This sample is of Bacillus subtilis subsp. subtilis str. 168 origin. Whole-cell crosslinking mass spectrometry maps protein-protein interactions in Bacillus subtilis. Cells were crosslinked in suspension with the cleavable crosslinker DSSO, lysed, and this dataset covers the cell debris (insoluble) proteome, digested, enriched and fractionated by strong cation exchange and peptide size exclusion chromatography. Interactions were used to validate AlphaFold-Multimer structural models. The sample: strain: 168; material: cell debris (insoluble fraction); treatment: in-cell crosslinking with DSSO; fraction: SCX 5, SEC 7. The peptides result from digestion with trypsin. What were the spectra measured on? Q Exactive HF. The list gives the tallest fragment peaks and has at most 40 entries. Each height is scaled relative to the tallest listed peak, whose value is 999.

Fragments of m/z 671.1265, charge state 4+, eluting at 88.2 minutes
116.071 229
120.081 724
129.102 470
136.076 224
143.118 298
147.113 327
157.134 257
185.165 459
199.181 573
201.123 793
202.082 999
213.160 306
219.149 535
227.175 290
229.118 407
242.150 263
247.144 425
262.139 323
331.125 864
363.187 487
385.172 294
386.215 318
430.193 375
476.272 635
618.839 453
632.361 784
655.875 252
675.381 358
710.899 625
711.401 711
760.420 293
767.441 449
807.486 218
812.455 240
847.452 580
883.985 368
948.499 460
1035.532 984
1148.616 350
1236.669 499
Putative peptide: SNEVPRVLNGLGIAIISTSQGVLTDK - confident
PTMs: none
Elemental formula: C116H201N33O39
Calculated mass: 2680.4759 Da
Mass error: +0.4 ppm
Intensity explained: 76%
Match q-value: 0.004
From protein: Small ribosomal subunit protein uS8 (rpsH, P12879)
Species: Bacillus subtilis
Assigned peaks:
129.102,y1-H2O
147.113,y1
185.165,int. VL-CO
199.181,int. II-CO
201.123,int. IS
202.082,b2
213.160,int. VL
227.175,int. II
229.118,int. EV
242.150,int. GIA
262.139,y2
331.125,b3
363.187,y3
430.193,b4
476.272,y4
618.839,b12++
632.361,y6
675.381,b13++
710.899,b14++
711.401,b14++ 13C
760.420,y7
767.441,b15++
847.452,y8
948.499,y9
1035.532,y10
1148.616,y11
1236.669,b12